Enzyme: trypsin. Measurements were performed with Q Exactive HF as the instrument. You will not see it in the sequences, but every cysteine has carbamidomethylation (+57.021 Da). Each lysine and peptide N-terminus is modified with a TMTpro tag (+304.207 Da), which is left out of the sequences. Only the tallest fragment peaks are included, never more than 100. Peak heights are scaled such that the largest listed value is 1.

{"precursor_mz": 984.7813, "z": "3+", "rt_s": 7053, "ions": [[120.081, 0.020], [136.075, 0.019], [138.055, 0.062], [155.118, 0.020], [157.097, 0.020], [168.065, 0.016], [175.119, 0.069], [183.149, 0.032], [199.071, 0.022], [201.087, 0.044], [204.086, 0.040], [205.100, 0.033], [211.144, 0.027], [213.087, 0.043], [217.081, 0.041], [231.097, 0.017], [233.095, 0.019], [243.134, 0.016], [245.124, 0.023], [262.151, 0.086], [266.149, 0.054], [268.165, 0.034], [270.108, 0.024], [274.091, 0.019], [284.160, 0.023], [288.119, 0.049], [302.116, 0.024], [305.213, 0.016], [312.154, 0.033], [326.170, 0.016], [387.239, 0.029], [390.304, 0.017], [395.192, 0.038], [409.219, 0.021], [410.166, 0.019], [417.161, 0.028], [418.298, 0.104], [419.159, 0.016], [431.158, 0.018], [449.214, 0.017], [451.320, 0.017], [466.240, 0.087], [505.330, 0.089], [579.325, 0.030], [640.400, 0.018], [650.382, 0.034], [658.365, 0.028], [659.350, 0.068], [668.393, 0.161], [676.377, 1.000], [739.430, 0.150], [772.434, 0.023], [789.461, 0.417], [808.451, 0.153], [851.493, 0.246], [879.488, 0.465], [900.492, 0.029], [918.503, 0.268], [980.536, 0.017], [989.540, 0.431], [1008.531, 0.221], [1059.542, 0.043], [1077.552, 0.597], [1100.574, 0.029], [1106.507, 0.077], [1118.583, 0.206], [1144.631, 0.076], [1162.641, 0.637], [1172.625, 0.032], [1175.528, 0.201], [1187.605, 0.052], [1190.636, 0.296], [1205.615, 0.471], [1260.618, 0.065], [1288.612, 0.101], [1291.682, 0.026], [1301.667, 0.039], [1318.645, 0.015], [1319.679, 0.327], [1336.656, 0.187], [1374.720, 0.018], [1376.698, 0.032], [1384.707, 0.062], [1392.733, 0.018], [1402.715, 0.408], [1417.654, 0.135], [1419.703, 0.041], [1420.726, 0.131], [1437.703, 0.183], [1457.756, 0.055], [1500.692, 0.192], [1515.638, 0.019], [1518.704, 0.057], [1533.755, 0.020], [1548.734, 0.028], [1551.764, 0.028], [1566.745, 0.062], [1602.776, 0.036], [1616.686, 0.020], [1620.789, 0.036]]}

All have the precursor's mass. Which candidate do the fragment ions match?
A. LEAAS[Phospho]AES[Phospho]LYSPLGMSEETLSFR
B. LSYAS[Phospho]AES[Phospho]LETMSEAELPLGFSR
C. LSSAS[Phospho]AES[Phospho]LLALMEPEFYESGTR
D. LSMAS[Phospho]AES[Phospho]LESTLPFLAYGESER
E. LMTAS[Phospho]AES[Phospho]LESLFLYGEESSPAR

B fits best.

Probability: 99%
Peak identities:
120.081,F immonium
136.075,Y immonium
175.119,y1
183.149,int. LP-28
199.071,int. SE-18
201.087,int. AE
205.100,int. TM-28
211.144,int. LP
213.087,int. ET-18
217.081,int. SE
231.097,int. ET
233.095,int. TM
243.134,int. LE
245.124,y2-17
262.151,y2
268.165,int. PLG
270.108,int. SEA-18
288.119,int. SEA
305.213,whole tag
390.304,a1
409.219,y3
417.161,int. SEAE
418.298,b1
419.159,int. MSEA
449.214,y4-17
466.240,y4
505.330,b2
579.325,y5
640.400,a3
650.382,b3-18
658.365,y6-18
659.350,y6-17
668.393,b3
676.377,y6
739.430,b4
772.434,y7-17
789.461,y7
808.451,b5-98
879.488,b6-98
900.492,y8-18
918.503,y8
989.540,y9
1008.531,b7-98
1100.574,y10-18
1106.507,b7
1118.583,y10
1175.528,b8-98
1187.605,y11-18
1205.615,y11
1288.612,b9-98
1318.645,y12-18
1336.656,y12
1417.654,b10-98
1419.703,y13-18
1437.703,y13
1515.638,b10
1518.704,b11-98
1548.734,y14-18
1566.745,y14
1616.686,b11